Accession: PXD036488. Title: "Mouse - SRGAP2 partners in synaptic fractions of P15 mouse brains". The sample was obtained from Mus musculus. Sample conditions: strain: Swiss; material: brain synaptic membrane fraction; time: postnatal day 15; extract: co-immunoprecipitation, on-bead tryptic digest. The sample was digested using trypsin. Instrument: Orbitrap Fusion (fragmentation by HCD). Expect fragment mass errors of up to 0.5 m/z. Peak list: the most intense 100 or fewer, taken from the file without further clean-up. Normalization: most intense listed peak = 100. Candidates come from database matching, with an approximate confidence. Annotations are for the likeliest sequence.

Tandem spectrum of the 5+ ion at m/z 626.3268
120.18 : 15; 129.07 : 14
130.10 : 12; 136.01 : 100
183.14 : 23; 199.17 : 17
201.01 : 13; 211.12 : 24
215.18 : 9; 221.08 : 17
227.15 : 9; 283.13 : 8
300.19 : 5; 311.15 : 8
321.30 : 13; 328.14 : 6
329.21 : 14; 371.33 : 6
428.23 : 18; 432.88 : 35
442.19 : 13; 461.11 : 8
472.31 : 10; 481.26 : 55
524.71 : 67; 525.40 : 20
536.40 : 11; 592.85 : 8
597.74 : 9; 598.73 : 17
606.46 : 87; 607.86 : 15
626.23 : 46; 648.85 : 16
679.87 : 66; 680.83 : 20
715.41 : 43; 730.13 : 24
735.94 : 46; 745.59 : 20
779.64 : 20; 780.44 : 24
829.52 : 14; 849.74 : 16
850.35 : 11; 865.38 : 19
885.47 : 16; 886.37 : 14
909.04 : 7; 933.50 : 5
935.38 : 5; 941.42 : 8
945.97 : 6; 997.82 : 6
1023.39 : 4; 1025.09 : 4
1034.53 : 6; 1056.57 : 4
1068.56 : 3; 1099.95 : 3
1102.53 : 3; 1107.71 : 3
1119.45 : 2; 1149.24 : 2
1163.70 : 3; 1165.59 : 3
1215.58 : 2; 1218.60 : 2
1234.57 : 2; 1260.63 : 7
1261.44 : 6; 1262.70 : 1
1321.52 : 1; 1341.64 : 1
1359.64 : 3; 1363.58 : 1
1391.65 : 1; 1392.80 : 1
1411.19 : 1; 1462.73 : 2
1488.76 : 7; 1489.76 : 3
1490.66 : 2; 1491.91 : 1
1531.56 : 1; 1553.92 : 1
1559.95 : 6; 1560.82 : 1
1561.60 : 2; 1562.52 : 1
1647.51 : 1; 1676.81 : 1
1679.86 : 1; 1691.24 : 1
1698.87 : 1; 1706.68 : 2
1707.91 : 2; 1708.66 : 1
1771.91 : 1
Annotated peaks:
428.23,y_3 +RPR
432.88,y_7++
481.26,y_8++ +P
524.71,y_9++ +S
606.46,y_10++ +Y
679.87,y_11++ +F
715.41,y_12++ +A
829.52,y_14++ +VE
865.38,y_15++ +A
211.12,b_2 +LP
536.40,b_5 +PPM
730.13,b_7 +PP
1102.53,b_10 +SER
1215.58,b_11 +L
735.94,b_14++ +LAA
1698.87,b_16 +VE
849.74,b_16++
885.47,b_17++ +A
183.14,a_2
120.18,immonium F
136.01,immonium Y
Call: LPPPMPPSERLLAAVEAFYSPPSHDRPR
ID confidence: near certain, 99%
Molecular formula: C142H219N39O39S | Share of listed intensity explained: 55%